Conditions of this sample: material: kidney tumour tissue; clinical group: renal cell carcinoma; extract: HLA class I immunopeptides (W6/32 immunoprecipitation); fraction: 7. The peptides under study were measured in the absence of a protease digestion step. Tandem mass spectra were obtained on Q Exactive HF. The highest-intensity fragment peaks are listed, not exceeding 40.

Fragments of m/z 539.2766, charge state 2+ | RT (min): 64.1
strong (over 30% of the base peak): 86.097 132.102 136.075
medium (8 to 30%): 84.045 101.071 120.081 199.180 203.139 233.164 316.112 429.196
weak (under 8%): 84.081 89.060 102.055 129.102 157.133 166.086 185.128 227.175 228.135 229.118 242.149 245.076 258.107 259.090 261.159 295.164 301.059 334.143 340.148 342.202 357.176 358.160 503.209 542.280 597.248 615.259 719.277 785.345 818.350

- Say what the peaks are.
  132.102 is y1 +L | 203.139 is y2 +A | 259.090 is b2 +EE | 358.160 is b3 +V | 615.259 is b5 +QE | 185.128 is y2-H2O | 340.148 is b3-H2O | 597.248 is b5-H2O | 102.055 is a1 | 228.135 is int. VQ | 229.118 is int. EV | 233.164 is int. FL-CO | 258.107 is int. QE | 261.159 is int. FL | 357.176 is int. EVQ | 84.045 is imm E-H2O | 86.097 is imm L/I | 101.071 is imm Q | 120.081 is imm F

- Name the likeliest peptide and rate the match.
  EEVQEFLAL
Estimated probability: 99%